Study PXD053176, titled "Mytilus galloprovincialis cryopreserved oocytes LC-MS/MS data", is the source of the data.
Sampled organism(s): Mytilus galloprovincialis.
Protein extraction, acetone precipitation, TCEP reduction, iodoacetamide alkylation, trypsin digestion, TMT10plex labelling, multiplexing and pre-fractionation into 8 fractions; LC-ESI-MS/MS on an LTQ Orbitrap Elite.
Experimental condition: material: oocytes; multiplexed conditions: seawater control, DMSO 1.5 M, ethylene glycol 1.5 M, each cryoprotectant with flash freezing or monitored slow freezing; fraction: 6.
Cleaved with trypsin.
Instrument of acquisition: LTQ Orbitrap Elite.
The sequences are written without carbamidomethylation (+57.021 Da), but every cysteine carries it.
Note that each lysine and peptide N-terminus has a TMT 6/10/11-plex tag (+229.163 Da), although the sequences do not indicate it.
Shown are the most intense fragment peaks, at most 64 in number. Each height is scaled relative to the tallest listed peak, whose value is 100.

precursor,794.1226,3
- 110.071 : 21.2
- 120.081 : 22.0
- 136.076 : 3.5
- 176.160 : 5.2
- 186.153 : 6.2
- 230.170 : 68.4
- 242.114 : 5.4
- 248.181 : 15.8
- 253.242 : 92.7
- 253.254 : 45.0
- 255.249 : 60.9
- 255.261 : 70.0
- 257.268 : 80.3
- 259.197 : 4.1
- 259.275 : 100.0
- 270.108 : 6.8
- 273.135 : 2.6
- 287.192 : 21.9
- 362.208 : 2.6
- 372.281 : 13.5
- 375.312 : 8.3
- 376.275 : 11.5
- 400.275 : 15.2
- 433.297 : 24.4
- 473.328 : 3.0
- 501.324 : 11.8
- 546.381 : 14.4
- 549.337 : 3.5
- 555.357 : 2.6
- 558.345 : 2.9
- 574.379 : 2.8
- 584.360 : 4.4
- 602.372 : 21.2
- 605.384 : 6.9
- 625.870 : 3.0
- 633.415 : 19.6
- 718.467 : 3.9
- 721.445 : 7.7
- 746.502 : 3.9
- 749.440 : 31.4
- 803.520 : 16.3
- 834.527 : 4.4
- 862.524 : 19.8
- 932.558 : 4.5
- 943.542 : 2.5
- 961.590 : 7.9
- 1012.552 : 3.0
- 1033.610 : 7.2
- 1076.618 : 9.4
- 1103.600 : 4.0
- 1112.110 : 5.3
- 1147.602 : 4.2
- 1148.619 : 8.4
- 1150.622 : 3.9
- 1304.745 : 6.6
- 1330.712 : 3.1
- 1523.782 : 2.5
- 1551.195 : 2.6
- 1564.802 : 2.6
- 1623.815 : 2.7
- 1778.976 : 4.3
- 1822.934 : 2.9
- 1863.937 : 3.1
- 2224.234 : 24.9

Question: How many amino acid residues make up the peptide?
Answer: Residues: 18.

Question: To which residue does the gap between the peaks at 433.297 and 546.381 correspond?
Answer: The spacing comes out at 113.084. That corresponds to leucine or isoleucine (L/I), residue mass 113.084.

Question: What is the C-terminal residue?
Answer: Lysine (K).

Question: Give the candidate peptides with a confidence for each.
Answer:
- GITTFLVDRDTEGLSLGK	0.99

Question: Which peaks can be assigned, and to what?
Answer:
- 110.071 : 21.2 [?]
- 120.081 : 22.0 [F immonium]
- 136.076 : 3.5 [?]
- 176.160 : 5.2 [?]
- 186.153 : 6.2 [?]
- 230.170 : 68.4 [intact tag]
- 242.114 : 5.4 [?]
- 248.181 : 15.8 [?]
- 253.242 : 92.7 [?]
- 253.254 : 45.0 [?]
- 255.249 : 60.9 [?]
- 255.261 : 70.0 [?]
- 257.268 : 80.3 [?]
- 259.197 : 4.1 [a1]
- 259.275 : 100.0 [?]
- 270.108 : 6.8 [?]
- 273.135 : 2.6 [?]
- 287.192 : 21.9 [b1]
- 362.208 : 2.6 [int TFL]
- 372.281 : 13.5 [a2]
- 375.312 : 8.3 [?]
- 376.275 : 11.5 [y1]
- 400.275 : 15.2 [b2]
- 433.297 : 24.4 [y2]
- 473.328 : 3.0 [a3]
- 501.324 : 11.8 [b3]
- 546.381 : 14.4 [y3]
- 549.337 : 3.5 [?]
- 555.357 : 2.6 [?]
- 558.345 : 2.9 [?]
- 574.379 : 2.8 [a4]
- 584.360 : 4.4 [b4-H2O]
- 602.372 : 21.2 [b4]
- 605.384 : 6.9 [?]
- 625.870 : 3.0 [?]
- 633.415 : 19.6 [y4]
- 718.467 : 3.9 [?]
- 721.445 : 7.7 [a5]
- 746.502 : 3.9 [y5]
- 749.440 : 31.4 [b5]
- 803.520 : 16.3 [y6]
- 834.527 : 4.4 [a6]
- 862.524 : 19.8 [b6]
- 932.558 : 4.5 [y7]
- 943.542 : 2.5 [?]
- 961.590 : 7.9 [b7]
- 1012.552 : 3.0 [?]
- 1033.610 : 7.2 [y8]
- 1076.618 : 9.4 [b8]
- 1103.600 : 4.0 [?]
- 1112.110 : 5.3 [?]
- 1147.602 : 4.2 [?]
- 1148.619 : 8.4 [?]
- 1150.622 : 3.9 [?]
- 1304.745 : 6.6 [y10]
- 1330.712 : 3.1 [b10-NH3]
- 1523.782 : 2.5 [?]
- 1551.195 : 2.6 [?]
- 1564.802 : 2.6 [?]
- 1623.815 : 2.7 [?]
- 1778.976 : 4.3 [y14]
- 1822.934 : 2.9 [?]
- 1863.937 : 3.1 [?]
- 2224.234 : 24.9 [?]

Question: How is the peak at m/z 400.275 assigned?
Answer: Ion: b2. m/z: 400.275. Corresponds to the first 2 residues (GI), charge 1+.

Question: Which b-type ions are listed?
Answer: b1, b2, b3, b4, b5, b6, b7 and b8.

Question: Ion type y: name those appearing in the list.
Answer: y1, y2, y3, y4, y5, y6, y7, y8, y10 and y14.